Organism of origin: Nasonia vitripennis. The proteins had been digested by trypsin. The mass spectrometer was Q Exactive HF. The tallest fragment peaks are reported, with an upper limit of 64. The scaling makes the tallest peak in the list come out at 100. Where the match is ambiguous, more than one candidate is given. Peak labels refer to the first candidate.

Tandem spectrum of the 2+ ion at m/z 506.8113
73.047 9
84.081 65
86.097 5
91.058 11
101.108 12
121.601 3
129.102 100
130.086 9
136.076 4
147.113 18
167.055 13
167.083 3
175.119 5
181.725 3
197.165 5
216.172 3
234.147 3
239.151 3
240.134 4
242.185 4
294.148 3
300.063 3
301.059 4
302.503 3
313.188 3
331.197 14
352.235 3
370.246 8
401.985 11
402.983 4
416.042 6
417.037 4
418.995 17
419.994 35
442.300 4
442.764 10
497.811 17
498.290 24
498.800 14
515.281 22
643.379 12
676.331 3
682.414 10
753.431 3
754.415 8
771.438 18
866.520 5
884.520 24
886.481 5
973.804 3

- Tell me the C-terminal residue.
  Lysine, i.e. K.

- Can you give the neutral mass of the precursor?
  With 1.00728 as the proton mass, (m/z − 1.00728) × 2 = 1011.608 Da.

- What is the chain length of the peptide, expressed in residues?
  A total of 9 residues.

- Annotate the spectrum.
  {"imm. K-NH3": 84.081, "imm. L/I": 86.097, "a1+": 101.108, "y1-H2O+": 129.102, "y1-NH3+": 130.086, "y1+": 147.113, "y2+": 234.147, "b2+": 242.185, "y3-H2O+": 313.188, "y3+": 331.197, "b3-H2O+": 352.235, "b3+": 370.246, "y8++": 442.764, "prec-H2O++": 497.811, "prec-NH3++": 498.290, "y5+": 515.281, "y6+": 643.379, "b6+": 682.414, "y7-H2O+": 753.431, "y7-NH3+": 754.415, "y7+": 771.438, "b8+": 866.520, "y8+": 884.520}

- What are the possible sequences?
  KLQKPSPSK
Assignment confidence: secure, 99%

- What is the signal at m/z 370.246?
  At m/z 370.246 the ion is b3+, which denotes the first 3 residues (KLQ), charge 1+.

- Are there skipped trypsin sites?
  1 missed, following K1.

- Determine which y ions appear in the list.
  y1, y2, y3, y5, y6, y7 and y8.